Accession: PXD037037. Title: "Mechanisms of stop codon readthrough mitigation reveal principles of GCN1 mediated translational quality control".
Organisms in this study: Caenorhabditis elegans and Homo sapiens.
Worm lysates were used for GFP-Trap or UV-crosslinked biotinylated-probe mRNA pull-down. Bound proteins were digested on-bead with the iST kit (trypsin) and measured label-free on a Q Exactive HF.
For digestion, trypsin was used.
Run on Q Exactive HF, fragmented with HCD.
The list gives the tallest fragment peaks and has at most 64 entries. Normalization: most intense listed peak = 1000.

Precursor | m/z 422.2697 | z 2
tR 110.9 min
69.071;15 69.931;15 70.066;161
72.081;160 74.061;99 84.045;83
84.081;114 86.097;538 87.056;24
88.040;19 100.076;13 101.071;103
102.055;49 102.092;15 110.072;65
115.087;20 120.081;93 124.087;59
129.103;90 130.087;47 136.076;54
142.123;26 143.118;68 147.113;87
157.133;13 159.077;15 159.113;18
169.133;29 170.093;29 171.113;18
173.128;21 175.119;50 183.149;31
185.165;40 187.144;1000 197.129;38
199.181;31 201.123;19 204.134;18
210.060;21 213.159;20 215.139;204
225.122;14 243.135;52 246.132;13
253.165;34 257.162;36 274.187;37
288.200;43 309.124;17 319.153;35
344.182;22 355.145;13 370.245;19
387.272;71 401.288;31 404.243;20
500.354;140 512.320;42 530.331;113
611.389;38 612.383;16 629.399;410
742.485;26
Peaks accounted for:
- y2, 274.187
- y3, 387.272
- y4, 500.354
- y5, 629.399
- y6, 742.485
- b2, 215.139
- b3, 344.182
- y1-H2O, 100.076
- y2-NH3, 257.162
- y3-NH3, 370.245
- y5-H2O, 611.389
- b2-H2O, 197.129
- a1, 74.061
- a2, 187.144
- internal LE-H2O, 225.122
- internal LE, 243.135
- internal EILR, 512.320
- imm(V), 72.081
- imm(E-H2O), 84.045
- imm(L/I), 86.097
- imm(E), 102.055
Matches: {"TLEILRV": "confident, 98%"}
Chemical formula: C38H70N10O11; Calculated monoisotopic mass: 842.5226 Da; Precursor error: +2.7 ppm; Share of listed intensity explained: 63%; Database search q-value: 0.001; Order not shown by the fragments: R6-V7